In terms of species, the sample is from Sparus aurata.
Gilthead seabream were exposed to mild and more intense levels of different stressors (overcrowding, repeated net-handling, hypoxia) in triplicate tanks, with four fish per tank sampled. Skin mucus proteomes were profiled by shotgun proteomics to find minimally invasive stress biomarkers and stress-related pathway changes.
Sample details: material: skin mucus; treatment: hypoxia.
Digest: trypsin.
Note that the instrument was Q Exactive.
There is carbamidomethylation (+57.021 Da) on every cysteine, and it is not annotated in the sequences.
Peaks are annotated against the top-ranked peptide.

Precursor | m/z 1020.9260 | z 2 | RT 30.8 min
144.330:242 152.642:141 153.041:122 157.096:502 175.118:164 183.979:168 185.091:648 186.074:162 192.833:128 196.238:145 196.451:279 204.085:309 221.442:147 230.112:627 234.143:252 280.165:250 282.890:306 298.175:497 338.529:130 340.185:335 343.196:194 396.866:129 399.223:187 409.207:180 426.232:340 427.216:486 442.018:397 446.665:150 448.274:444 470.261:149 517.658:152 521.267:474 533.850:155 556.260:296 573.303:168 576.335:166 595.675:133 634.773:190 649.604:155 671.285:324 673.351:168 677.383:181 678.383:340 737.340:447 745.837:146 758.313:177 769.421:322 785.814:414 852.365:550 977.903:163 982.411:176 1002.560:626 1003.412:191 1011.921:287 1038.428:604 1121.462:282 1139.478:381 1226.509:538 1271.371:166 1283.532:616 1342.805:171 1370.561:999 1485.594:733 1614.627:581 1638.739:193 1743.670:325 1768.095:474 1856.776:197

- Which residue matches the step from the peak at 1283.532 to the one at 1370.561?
  The match is serine (S): gap 87.029, residue mass 87.032.

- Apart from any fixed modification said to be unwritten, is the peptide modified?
  No reportable modification.

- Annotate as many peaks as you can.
  157.096 (a2) | 175.118 (y1) | 185.091 (b2) | 280.165 (b3-18) | 298.175 (b3) | 340.185 (internal PLE) | 399.223 (a4) | 409.207 (b4-18) | 427.216 (b4) | 521.267 (y5) | 556.260 (b5) | 671.285 (b6) | 737.340 (y7) | 758.313 (b7) | 852.365 (y8) | 1003.412 (b10) | 1011.921 (p-18(2+)) | 1038.428 (y10) | 1121.462 (y11-18) | 1139.478 (y11) | 1226.509 (y12) | 1283.532 (y13) | 1370.561 (y14) | 1485.594 (y15) | 1614.627 (y16) | 1743.670 (y17)

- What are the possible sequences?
  #1 SPLEEDSGSTGEDTDSTASR: 99%

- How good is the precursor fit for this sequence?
  The calculated m/z equals 1020.9274; accordingly, the error equals -1.4 ppm.

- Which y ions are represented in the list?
  y1, y5, y7, y8, y10, y11, y12, y13, y14, y15, y16 and y17.

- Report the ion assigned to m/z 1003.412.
  For m/z 1003.412, the assignment is b10: the first 10 residues (SPLEEDSGST), charge 1+.